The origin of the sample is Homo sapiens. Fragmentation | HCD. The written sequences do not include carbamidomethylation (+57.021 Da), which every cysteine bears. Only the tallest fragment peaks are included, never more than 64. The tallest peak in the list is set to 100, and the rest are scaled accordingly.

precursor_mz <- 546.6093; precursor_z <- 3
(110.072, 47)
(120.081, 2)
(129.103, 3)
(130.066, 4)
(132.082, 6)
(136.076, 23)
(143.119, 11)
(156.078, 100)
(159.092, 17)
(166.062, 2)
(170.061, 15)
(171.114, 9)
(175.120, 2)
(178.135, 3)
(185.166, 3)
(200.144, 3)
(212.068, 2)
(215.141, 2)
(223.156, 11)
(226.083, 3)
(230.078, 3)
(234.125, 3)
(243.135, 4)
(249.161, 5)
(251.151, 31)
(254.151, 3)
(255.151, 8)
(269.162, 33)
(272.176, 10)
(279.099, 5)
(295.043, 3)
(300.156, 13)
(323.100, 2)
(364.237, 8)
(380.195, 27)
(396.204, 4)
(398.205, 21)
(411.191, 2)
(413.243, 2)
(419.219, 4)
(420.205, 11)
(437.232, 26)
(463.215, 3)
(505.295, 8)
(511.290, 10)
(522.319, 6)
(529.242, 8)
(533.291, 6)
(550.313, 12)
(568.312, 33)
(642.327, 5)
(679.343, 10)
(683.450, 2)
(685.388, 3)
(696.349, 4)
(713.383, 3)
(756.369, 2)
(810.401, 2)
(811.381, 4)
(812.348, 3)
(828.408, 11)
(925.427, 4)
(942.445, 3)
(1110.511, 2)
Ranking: {"WLHIYDNQGIELH": "secure, 99%"}
Modifications: none
Formula: C76H108N20O21
Theoretical neutral mass: 1636.7998 Da
Protein's organism: Homo sapiens
Precursor neutral mass: 1636.806 Da
Residues whose order the peaks leave open: W1-H3
Peak identities: 156.078 [y1], 269.162 [y2], 398.205 [y3], 511.290 [y4], 568.312 [y5], 437.232 [b3], 550.313 [b4], 713.383 [b5], 828.408 [b6], 942.445 [b7], 251.151 [y2-H2O], 380.195 [y3-H2O], 679.343 [y6-NH3], 419.219 [b3-H2O], 1110.511 [b9-NH3], 272.176 [a2], 522.319 [a4], 685.388 [a5], 143.119 [GI-CO internal], 171.114 [GI internal], 215.141 [IE-CO internal], 230.078 [DN internal], 243.135 [IE internal], 279.099 [YD internal], 300.156 [GIE internal], 364.237 [LHI internal], 413.243 [GIEL internal], 529.242 [HIYD internal], 110.072 [imm H], 136.076 [imm Y], 159.092 [imm W]